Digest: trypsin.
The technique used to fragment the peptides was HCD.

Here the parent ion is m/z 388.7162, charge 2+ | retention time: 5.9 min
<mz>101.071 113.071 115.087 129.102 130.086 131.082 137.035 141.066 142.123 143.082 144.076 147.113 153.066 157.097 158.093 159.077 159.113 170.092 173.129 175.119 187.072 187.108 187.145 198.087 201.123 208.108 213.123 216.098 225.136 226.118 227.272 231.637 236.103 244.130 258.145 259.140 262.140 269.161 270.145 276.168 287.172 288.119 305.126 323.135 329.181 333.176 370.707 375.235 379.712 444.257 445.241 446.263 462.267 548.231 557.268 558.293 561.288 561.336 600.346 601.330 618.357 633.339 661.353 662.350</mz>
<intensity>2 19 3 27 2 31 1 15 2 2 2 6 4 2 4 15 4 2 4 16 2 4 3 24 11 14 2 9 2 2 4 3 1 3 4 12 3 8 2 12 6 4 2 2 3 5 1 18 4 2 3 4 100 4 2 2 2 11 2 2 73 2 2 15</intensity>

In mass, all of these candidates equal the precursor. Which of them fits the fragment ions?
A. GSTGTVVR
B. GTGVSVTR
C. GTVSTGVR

Answer: B (GTGVSVTR). Matched b and y ions: 1 for A, 9 for B and 4 for C.

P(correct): 99%
Annotation: y1 (175.119); y2 (276.168); y3 (375.235); y4 (462.267); y4++ (231.637); y5 (561.336); y6 (618.357); b2 (159.077); b3 (216.098); y1-NH3 (158.093); y2-NH3 (259.140); y4-H2O (444.257); y4-NH3 (445.241); y6-H2O (600.346); y6-NH3 (601.330); b2-H2O (141.066); b3-H2O (198.087); a2 (131.082); prec-H2O++ (379.712); internal GV-CO (129.102); internal GV (157.097); internal VS-CO (159.113); internal VT-CO (173.129); internal VS (187.108); internal VT (201.123); internal GVS-H2O (226.118); internal GVS (244.130); internal TGV (258.145)